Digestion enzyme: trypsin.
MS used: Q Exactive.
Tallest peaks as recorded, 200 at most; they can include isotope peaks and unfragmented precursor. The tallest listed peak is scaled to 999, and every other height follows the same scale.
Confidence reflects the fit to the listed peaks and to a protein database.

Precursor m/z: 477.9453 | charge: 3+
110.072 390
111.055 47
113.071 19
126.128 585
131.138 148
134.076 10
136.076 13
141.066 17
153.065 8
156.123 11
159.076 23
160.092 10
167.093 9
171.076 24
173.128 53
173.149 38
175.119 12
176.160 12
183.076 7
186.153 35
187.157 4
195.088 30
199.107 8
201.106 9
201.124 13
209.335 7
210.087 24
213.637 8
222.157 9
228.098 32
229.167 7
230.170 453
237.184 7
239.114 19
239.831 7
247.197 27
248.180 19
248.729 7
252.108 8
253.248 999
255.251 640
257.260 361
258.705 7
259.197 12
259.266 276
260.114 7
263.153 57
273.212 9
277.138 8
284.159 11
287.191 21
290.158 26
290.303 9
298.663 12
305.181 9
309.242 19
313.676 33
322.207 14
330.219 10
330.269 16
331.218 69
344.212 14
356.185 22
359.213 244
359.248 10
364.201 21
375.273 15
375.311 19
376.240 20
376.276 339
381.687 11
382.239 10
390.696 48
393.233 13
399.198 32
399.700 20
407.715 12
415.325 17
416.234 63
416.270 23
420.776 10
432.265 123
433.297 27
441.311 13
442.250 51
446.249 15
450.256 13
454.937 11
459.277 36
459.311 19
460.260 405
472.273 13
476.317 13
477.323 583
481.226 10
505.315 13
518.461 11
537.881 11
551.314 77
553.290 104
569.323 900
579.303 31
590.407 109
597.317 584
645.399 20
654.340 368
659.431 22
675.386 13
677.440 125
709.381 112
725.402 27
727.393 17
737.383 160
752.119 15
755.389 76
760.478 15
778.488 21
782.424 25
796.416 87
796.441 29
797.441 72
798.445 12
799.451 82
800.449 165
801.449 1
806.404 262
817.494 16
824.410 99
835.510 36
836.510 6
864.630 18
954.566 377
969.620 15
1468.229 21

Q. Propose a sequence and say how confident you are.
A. [+229.1629]-ETHGTSITK[+229.1629]
Conf.: 99%

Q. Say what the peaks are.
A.
  569.323 a3
  126.128 reporter ion
  597.317 b3
  230.170 whole tag
  460.260 b2
  110.072 immonium H
  654.340 b4
  376.276 y1
  359.213 b1
  737.383 b5-H2O
  131.138 reporter ion
  677.440 y4
  432.265 a2
  590.407 y3
  824.410 b6-H2O
  755.389 b5
  331.218 a1
  173.128 int(SI-CO)
  442.250 b2-H2O
  835.510 y6
  579.303 b3-H2O
  195.088 int(HG)
  290.158 b3-H2O++
  159.076 int(GT)
  659.431 y4-H2O
  287.191 y3-NH3++
  778.488 y5
  239.114 int(TH)
  459.311 y2-H2O
  141.066 int(GT-H2O)
  727.393 a5
  817.494 y6-H2O
  760.478 y5-H2O
  472.273 precursor-NH3+++
  201.124 int(SI)
  359.248 y1-NH3
  330.219 y4-H2O++
  167.093 int(HG-CO)
  836.510 y6 M+1

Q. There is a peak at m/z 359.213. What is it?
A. The signal at m/z 359.213 is annotated b1: the first residue (E), charge 1+.

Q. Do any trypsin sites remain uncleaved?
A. No site was missed.

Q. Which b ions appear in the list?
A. b1, b2, b3, b4 and b5.

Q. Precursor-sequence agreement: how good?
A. With a calculated m/z of 477.9451, the error comes to +0.4 ppm.